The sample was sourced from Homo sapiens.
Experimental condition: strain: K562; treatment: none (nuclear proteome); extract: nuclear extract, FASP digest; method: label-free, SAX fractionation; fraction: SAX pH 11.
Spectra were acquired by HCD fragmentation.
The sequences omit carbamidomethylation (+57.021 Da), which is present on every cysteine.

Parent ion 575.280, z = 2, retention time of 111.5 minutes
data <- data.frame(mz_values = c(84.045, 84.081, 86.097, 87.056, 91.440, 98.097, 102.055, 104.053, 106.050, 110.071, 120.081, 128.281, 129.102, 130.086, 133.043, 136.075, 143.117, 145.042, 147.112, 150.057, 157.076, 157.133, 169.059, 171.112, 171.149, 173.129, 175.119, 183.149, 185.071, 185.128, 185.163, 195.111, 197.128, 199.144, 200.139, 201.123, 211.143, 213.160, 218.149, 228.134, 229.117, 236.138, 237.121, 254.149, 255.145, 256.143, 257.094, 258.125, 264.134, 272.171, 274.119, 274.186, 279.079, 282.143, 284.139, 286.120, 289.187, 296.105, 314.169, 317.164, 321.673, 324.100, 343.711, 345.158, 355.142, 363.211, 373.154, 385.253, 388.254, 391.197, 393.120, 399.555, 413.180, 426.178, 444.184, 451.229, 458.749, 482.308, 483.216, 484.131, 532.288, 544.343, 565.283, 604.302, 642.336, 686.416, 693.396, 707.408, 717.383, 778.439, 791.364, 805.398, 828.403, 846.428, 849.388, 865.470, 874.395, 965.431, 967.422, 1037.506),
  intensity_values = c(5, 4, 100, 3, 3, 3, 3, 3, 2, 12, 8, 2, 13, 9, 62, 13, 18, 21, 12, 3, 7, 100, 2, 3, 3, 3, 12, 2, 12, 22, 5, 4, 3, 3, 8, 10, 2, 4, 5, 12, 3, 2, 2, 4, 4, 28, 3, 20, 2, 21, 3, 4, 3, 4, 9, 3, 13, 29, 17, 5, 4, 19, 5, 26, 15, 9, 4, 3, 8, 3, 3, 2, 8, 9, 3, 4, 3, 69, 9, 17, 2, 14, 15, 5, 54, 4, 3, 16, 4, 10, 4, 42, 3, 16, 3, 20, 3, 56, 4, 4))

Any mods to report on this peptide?
Negative.

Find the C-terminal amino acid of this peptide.
R, that is, arginine.

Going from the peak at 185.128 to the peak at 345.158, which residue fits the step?
The interval measures 160.030 and matches cysteine (C) with carbamidomethylation, residue mass 160.031.

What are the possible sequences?
AICYCPLPR (confident, 99%)

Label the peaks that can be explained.
86.097 imm. L/I; 133.043 imm. C(cam); 136.075 imm. Y; 157.133 a2; 175.119 y1; 183.149 internal PL-CO; 185.128 b2; 211.143 internal PL; 255.145 y2-NH3; 272.171 y2; 274.119 internal IC; 296.105 internal CY-CO; 317.164 a3; 321.673 y5^2; 324.100 internal CY; 345.158 b3; 385.253 y3; 482.308 y4; 483.216 y7^2; 484.131 internal CYC; 642.336 y5; 805.398 y6; 965.431 y7

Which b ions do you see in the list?
b2 and b3.